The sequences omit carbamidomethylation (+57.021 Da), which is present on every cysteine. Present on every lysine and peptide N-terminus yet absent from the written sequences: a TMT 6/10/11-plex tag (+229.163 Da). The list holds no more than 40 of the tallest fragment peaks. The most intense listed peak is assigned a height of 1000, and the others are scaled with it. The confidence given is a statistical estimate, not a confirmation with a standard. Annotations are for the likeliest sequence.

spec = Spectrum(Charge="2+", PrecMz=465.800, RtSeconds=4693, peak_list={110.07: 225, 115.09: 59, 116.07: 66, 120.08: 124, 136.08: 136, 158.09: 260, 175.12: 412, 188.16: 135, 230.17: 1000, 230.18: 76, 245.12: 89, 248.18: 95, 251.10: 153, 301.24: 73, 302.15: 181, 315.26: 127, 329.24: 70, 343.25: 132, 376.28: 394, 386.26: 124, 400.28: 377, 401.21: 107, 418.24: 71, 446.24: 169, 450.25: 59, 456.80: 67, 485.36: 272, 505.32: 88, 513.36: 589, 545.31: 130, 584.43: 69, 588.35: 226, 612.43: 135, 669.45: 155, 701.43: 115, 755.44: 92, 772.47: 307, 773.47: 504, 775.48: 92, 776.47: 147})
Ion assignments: 175.12 = y1; 418.24 = y4; 588.35 = y6; 343.25 = b1; 400.28 = b2; 513.36 = b3; 612.43 = b4; 669.45 = b5; 158.09 = y1-17; 245.12 = y2-17; 302.15 = y3-17; 401.21 = y4-17; 315.26 = a1; 485.36 = a3; 584.43 = a4; 456.80 = prec-18^2; 230.17 = whole tag
Candidate peptides:
1) LGLVGSR (90%)
2) LGIVGSR (10%)
Molecular formula: C38[13C]4H76N11[15N]O11
Monoisotopic mass: 929.5861 Da
Bond coverage: 6 of 6
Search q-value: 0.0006
Measured neutral mass: 929.585 Da
Order not shown by the fragments: none

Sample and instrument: Sampled organism(s): Sus scrofa domesticus. Recorded for this sample: material: lung tissue; tmt mix: control and hydrogen sulfide inhalation lung samples; fraction: fraction 4. Proteins were subjected to digestion with trypsin. The spectra come from Orbitrap Fusion Lumos, and fragmentation was by HCD.